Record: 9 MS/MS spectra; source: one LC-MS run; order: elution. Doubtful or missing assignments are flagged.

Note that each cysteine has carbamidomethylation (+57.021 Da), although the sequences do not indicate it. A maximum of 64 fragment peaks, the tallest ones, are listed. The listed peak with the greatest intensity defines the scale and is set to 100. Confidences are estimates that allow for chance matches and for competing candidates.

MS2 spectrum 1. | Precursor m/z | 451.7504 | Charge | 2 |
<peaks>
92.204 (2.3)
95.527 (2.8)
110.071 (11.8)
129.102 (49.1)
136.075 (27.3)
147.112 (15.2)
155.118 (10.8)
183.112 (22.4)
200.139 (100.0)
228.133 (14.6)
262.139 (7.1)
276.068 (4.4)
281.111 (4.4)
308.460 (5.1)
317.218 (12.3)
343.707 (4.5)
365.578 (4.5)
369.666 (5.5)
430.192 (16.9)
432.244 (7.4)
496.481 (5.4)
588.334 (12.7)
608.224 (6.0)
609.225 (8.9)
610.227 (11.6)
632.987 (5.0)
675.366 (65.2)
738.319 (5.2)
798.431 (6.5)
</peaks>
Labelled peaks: 200.139 -> a2, 675.366 -> y7, 129.102 -> y1-18, 147.112 -> y1, 228.133 -> b2, 588.334 -> y6, 317.218 -> y3, 432.244 -> y4
Best candidate: NLSGVDAVK (99%)
Calculated mass: 901.4869 Da; Residues whose order the peaks leave open: N1-L2, G4-V5, A7-V8

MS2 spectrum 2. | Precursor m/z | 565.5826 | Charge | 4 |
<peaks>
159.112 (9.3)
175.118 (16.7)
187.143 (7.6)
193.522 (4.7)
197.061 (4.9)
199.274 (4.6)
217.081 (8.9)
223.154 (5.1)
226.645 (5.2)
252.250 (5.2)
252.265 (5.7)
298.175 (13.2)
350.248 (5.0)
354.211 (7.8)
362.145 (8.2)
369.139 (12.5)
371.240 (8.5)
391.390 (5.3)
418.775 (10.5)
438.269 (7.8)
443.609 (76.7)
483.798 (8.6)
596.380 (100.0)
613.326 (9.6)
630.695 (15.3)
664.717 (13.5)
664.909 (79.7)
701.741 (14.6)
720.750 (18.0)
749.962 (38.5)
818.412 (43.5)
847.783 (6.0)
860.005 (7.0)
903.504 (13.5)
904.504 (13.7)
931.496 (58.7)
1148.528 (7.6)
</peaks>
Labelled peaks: 596.380 -> y10^2+, 664.909 -> y11^2+, 443.609 -> y11^3+, 931.496 -> b9, 818.412 -> b8, 749.962 -> y13^2+, 175.118 -> y1, 701.741 -> y19^3+, 904.504 -> a9 13C, 903.504 -> a9, 418.775 -> y7^2+, 371.240 -> y3, 354.211 -> y3-17, 860.005 -> y15^2+
Best candidate: RVGLDGYGLHIIERVPLPVR (90%)
Calculated mass: 2258.3012 Da; Residues whose order the peaks leave open: V2-D5, G6-Y7, I11-E13, R14-L17, P18-V19

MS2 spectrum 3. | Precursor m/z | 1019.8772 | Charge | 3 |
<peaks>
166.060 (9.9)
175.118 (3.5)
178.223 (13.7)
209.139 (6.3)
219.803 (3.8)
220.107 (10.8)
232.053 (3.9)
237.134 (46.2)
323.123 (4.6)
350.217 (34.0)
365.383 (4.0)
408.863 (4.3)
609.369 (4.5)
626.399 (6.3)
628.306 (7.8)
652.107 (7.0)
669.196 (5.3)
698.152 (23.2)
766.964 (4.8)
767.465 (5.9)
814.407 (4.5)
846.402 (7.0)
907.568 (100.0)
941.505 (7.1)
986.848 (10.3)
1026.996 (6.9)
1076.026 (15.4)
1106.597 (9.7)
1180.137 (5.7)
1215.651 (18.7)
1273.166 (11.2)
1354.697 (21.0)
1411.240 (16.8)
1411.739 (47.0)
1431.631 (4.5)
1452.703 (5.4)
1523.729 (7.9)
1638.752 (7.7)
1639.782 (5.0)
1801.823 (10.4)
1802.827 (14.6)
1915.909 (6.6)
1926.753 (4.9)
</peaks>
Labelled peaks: 907.568 -> y8, 1411.739 -> y25^2+ 13C, 237.134 -> b2, 350.217 -> b3, 1354.697 -> y24^2+, 1215.651 -> y22^2+, 1411.240 -> y25^2+, 1076.026 -> b19^2+, 1273.166 -> y23^2+, 986.848 -> y26^3+, 1106.597 -> y20^2+, 628.306 -> b5, 846.402 -> b7, 626.399 -> y5, 209.139 -> a2, 767.465 -> y14^2+ 13C, 1180.137 -> y21^2+, 766.964 -> y14^2+, 609.369 -> y5-17, 175.118 -> y1
Best candidate: VHLYDAFGYKESDRVIAADPAIPQLLR (90%)
Calculated mass: 3056.6084 Da; Residues whose order the peaks leave open: G8-D13, R14-D19, P20-I22, P23-L26

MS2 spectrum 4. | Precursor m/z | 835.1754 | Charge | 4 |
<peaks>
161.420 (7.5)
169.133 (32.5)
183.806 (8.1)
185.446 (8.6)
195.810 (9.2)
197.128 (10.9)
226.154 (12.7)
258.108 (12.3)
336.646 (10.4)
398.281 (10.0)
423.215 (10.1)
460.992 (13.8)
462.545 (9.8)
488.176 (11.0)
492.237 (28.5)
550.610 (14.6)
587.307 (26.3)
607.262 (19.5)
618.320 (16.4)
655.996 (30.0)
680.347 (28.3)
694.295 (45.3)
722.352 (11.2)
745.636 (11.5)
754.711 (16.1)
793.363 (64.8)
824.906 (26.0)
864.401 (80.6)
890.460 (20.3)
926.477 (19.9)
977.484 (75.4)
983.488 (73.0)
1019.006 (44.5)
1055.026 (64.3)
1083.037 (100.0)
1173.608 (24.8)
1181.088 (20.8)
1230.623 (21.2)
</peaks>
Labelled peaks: 1083.037 -> b22^2+, 864.401 -> y7, 977.484 -> y8, 983.488 -> b19^2+, 793.363 -> y6, 694.295 -> y5, 1019.006 -> b20^2+, 169.133 -> int PV-28, 655.996 -> b19^3+, 492.237 -> y3, 587.307 -> y10^2+, 824.906 -> b16-18^2+, 1173.608 -> y10, 1230.623 -> y11, 1181.088 -> b24^2+, 890.460 -> b17^2+, 607.262 -> y4, 754.711 -> b23^3+, 258.108 -> int ADA, 197.128 -> int PV, 423.215 -> b7^2+
Best candidate: LRHPDEPAGTPHVTSALADAAGPVIAVSDWMR (90%)
Calculated mass: 3336.6673 Da; Residues whose order the peaks leave open: L1-P7, A8-L17, A18-D19, W30-R32

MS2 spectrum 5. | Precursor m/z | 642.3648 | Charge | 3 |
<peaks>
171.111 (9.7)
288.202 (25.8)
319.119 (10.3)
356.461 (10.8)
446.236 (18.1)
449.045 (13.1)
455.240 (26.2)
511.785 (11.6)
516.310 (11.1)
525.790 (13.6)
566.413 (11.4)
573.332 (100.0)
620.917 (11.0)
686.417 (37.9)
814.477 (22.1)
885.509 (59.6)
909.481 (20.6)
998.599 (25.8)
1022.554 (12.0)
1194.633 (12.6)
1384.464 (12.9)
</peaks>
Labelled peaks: 573.332 -> y5, 885.509 -> y8, 686.417 -> y6, 998.599 -> y9, 288.202 -> y2, 814.477 -> y7, 909.481 -> b9-18, 1022.554 -> b10-18, 516.310 -> y4, 171.111 -> int IG
Best candidate: QIATIAQNSLAQIGVELR (90%)
Calculated mass: 1924.0742 Da; Residues whose order the peaks leave open: Q1-S9, V15-E16, L17-R18

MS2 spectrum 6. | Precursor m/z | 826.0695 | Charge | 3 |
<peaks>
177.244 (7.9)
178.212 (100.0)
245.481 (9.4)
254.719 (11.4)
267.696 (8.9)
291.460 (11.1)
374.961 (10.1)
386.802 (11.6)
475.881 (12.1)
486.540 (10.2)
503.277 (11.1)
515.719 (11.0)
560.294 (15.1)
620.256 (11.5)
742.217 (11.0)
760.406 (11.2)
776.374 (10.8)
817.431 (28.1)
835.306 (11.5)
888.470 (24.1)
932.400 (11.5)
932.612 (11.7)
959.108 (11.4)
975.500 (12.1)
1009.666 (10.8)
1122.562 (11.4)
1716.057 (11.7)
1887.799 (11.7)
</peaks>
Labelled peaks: 817.431 -> y7, 888.470 -> y8, 560.294 -> y4, 975.500 -> y9, 1122.562 -> y10, 760.406 -> y6
Best candidate: EREQSVDFVTYFSAGSLWAQR (90%)
Calculated mass: 2475.1819 Da; Residues whose order the peaks leave open: E1-Y11, S16-L17, W18-R21

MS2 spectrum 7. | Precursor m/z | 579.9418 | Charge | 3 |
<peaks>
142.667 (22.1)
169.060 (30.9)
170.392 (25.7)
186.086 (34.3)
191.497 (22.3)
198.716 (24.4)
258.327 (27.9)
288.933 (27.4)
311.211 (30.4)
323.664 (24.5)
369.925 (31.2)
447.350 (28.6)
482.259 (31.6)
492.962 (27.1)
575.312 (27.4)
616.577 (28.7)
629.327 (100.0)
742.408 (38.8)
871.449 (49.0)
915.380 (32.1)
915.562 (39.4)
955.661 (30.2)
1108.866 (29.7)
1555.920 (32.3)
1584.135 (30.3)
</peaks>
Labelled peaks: 629.327 -> y5, 871.449 -> y7, 742.408 -> y6, 186.086 -> b2, 482.259 -> y4, 169.060 -> b2-17
Best candidate: GQESFNFGELFAYTK (90%)
Calculated mass: 1736.8046 Da; Residues whose order the peaks leave open: G1-Q2, E3-G8, A12-K15

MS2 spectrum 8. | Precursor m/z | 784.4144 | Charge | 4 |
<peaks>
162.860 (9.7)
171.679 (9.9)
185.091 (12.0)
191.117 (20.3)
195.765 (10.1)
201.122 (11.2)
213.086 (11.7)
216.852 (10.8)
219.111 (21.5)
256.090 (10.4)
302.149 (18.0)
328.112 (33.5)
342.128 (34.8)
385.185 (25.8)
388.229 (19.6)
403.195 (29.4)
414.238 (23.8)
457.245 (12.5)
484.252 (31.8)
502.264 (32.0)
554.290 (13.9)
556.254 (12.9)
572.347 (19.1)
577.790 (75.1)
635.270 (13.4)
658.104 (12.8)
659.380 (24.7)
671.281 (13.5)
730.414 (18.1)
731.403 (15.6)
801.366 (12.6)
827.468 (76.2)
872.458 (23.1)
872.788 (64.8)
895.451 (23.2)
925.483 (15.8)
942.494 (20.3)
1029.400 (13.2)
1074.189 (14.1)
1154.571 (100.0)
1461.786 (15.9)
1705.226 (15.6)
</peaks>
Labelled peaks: 1154.571 -> y12, 827.468 -> y9, 577.790 -> y12^2+, 872.788 -> y25^3+ 13C, 328.112 -> int PDD, 502.264 -> b5-18, 403.195 -> b4-18, 659.380 -> y7, 414.238 -> y9^2+, 872.458 -> y25^3+, 219.111 -> b2, 191.117 -> a2, 942.494 -> y10, 388.229 -> y4, 572.347 -> y6, 730.414 -> y8, 302.149 -> b3-18, 185.091 -> int PD-28, 213.086 -> int PD, 201.122 -> int TV
Best candidate: AFTTVPPELADQLKDLQIPDDPASAIAAAR (90%)
Calculated mass: 3133.6295 Da; Residues whose order the peaks leave open: A1-F2, T3-V5, P6-I18, P19-D20, A25-I26, A27-R30

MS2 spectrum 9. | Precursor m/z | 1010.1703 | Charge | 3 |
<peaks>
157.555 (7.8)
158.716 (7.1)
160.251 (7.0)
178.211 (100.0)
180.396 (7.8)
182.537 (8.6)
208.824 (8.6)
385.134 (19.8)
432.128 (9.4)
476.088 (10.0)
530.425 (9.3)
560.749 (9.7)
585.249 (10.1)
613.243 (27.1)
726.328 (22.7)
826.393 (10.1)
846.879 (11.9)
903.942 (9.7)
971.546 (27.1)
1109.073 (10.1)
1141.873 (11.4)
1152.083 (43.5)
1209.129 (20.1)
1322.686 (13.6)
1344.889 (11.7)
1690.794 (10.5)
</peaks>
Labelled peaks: 1152.083 -> y22^2+, 613.243 -> b6, 971.546 -> y8, 726.328 -> b7, 385.134 -> b4, 1322.686 -> y25^2+, 585.249 -> a6
Best candidate: DPGDDLLSQIITASESGATGEPLTDRELK (60%); anything else (40%)

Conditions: Sample origin: Mycolicibacterium smegmatis. Experimental condition: material: cells; genotype: ApeB-FLAG; treatment: anhydrotetracycline induction; dose: 10 ng/mL anhydrotetracycline; time: stationary phase (24 h); medium: Middlebrook 7H9 with 0.2% glycerol and 0.05% Tween 80; extract: anti-FLAG immunoprecipitation eluate. Digest: trypsin. Spectra were recorded on Orbitrap Fusion Lumos using HCD fragmentation.